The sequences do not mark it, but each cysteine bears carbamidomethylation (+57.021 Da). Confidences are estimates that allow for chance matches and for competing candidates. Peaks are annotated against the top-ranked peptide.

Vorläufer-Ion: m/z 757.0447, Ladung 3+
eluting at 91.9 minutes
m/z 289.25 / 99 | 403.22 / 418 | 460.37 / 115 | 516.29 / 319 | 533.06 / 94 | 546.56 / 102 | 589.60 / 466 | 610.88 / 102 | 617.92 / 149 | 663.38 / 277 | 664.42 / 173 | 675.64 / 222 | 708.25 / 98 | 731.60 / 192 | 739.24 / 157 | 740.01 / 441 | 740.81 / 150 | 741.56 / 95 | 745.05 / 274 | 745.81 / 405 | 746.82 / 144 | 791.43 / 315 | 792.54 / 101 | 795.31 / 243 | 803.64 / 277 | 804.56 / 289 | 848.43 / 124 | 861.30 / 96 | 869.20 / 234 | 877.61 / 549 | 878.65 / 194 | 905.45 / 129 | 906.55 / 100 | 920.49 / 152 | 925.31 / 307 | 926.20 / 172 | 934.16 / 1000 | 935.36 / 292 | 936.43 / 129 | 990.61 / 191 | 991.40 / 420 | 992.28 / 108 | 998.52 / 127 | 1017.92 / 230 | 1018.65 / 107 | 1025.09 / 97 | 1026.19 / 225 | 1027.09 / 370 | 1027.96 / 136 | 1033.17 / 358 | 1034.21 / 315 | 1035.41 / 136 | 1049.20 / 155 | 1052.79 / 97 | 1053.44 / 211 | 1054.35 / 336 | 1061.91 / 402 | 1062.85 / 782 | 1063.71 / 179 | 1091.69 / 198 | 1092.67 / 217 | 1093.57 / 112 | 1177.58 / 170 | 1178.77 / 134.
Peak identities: nothing assigned
Interpretation: none found
Neutral mass: 2268.112 Da

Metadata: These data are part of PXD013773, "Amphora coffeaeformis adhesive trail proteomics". The biological source of the sample is Amphora coffeiformis. The sample was digested using trypsin. Fragment m/z values are accurate only to about 0.5.